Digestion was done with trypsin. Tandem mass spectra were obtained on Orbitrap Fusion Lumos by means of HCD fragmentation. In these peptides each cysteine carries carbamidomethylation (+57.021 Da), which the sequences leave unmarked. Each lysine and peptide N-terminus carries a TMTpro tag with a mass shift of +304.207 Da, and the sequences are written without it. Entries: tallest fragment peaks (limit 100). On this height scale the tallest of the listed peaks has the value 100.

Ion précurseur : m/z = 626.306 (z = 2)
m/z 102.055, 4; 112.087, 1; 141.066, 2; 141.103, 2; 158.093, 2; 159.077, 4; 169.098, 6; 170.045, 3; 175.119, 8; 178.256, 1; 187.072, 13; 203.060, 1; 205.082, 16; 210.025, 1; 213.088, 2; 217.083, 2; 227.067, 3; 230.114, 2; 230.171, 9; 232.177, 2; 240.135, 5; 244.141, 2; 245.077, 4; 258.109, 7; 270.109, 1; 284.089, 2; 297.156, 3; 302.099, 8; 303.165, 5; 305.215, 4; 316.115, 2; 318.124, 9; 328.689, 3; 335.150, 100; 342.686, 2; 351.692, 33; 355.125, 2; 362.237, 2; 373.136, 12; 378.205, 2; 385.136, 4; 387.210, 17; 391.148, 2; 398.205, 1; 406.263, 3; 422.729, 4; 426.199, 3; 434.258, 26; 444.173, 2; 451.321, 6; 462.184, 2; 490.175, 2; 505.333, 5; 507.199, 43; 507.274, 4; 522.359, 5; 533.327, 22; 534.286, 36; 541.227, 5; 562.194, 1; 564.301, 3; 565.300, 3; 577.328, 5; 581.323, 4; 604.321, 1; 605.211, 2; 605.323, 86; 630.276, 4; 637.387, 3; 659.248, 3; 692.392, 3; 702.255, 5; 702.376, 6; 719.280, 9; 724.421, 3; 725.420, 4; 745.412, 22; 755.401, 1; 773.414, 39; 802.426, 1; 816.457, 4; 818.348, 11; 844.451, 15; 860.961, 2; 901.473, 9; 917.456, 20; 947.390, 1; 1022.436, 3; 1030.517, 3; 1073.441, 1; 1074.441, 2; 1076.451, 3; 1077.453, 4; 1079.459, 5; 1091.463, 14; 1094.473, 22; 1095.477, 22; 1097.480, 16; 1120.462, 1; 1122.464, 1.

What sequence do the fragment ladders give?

The uncharged mass of the precursor at m/z 626.306 (2+) is 1250.597 Da.

Stepping through the y ions from the C-terminus, beginning from water plus a proton (19.018):
y1 175.119: +156.101 = R
y2 335.150: +160.031 = C(+57.02)
y4 507.199: +172.049 = a mass that would fit D + G
y6 719.280: +212.081 = a mass that would fit D + P
y7 818.348: +99.068 = V
Gap from the last y ion to MH+: 433.26 = E with the terminal +304.21

Beginning at a proton (1.007), read the b ions from the N-terminus:
b1 434.258: +433.251 = E with the terminal +304.21
b2 533.327: +99.069 = V
b4 745.412: +212.085 = a mass that would fit D + P
b5 802.426: +57.014 = G
b6 917.456: +115.030 = D
Mass difference, last b ion to MH+ minus H2O: 316.14 = a mass that would fit C(+57.02) + R

Sequence with mass gaps: EV<212.085>GDCR.

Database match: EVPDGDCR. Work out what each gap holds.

PD accounts for the 212.085 gap (calc. 212.080).
Whole peptide: calculated 1250.589 Da, measured 1250.597.

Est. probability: 99%
Annotated peaks: 175.119 is y_1; 335.150 is y_2; 507.199 is y_4; 719.280 is y_6; 818.348 is y_7; 434.258 is b_1; 533.327 is b_2; 745.412 is b_4; 802.426 is b_5; 917.456 is b_6; 158.093 is y_1-NH3; 318.124 is y_2-NH3; 490.175 is y_4-NH3; 702.255 is y_6-NH3; 406.263 is a_1; 505.333 is a_2; 270.109 is int PDG; 385.136 is int PDGD; 102.055 is E immonium; 112.087 is R-NH3 immonium; 305.215 is cleaved tag